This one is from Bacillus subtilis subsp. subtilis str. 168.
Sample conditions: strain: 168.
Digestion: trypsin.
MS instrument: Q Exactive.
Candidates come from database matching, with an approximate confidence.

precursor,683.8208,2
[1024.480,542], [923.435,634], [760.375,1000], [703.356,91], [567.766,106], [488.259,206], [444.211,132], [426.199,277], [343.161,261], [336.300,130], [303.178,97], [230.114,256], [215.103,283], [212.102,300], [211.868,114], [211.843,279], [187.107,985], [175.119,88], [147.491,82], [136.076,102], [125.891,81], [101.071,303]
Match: DVQTYGSQGQQR
Match confidence: 0.99
Runners-up: -
PTMs: none; Calculated monoisotopic mass: 1365.6273 Da; Error: -0.2 ppm; Bonds covered: 8 of 11; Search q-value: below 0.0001; Order taken from the database: D1-V2, S7-Q8, G9-Q10
Peaks accounted for: imm(Q) (101.071), imm(Y) (136.076), y1 (175.119), a2 (187.107), int. QT-H2O (212.102), b2 (215.103), int. QT (230.114), y2 (303.178), b3 (343.161), b4-H2O (426.199), b4 (444.211), y4 (488.259), y10-H2O++ (567.766), y6 (703.356), y7 (760.375), y8 (923.435), y9 (1024.480)